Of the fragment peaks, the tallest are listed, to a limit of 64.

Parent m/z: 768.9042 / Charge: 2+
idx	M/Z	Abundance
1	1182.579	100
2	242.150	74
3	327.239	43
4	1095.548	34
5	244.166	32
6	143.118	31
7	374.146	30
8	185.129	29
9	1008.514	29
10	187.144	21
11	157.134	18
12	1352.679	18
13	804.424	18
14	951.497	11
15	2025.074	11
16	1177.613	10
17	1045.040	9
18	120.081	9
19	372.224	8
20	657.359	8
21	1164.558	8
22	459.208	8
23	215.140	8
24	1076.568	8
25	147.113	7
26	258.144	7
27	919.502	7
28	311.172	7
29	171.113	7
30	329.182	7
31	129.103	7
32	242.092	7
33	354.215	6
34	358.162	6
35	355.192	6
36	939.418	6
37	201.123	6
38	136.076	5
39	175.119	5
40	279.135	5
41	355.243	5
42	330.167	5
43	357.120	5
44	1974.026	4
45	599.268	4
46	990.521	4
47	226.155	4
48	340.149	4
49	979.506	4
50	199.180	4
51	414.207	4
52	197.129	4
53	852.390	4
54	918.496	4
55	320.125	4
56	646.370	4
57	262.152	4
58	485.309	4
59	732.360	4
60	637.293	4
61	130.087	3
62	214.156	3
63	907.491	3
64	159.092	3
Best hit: LAGISSGFFD[Carbamidomethyl]LQPK
How sure: 0.90
PTMs: carbamidomethylation on D10; Chemical formula: C71H109N17O21; Theoretical neutral mass: 1535.7984 Da; Matched intensity: 64%; Cleavages seen: 12 of 13; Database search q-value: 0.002; Protein's organism: Arabidopsis thaliana; Measured neutral mass: 1535.794 Da; Order not shown by the fragments: L1-A2
Ions assigned: 120.081 imm F; 129.103 y_1-H2O; 130.087 y_1-NH3; 143.118 internal-GI-CO; 147.113 y_1; 157.134 a_2; 171.113 internal-GI; 185.129 b_2; 201.123 internal-IS; 214.156 a_3; 226.155 y_2-H2O; 242.150 b_3; 244.166 y_2; 258.144 internal-GIS; 320.125 internal-FD[Carbamidomethyl]; 329.182 internal-AGIS; 354.215 y_3-H2O; 372.224 y_3; 485.309 y_4; 657.359 y_5; 804.424 y_6; 951.497 y_7; 1008.514 y_8; 1095.548 y_9; 1164.558 y_10-H2O; 1182.579 y_10; 1352.679 y_12

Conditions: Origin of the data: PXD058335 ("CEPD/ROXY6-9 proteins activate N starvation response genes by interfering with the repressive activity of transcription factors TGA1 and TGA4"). Origin (species): Arabidopsis thaliana. Sample conditions: strain: Col-0; material: root; treatment: biotin 150 µM, 1 h; extract: streptavidin pull-down of biotinylated proteins. The digesting enzyme was trypsin. Mass spectrometer used: Q Exactive HF. Fragment peaks have been charge-reduced to 1+ wherever their charge could be determined.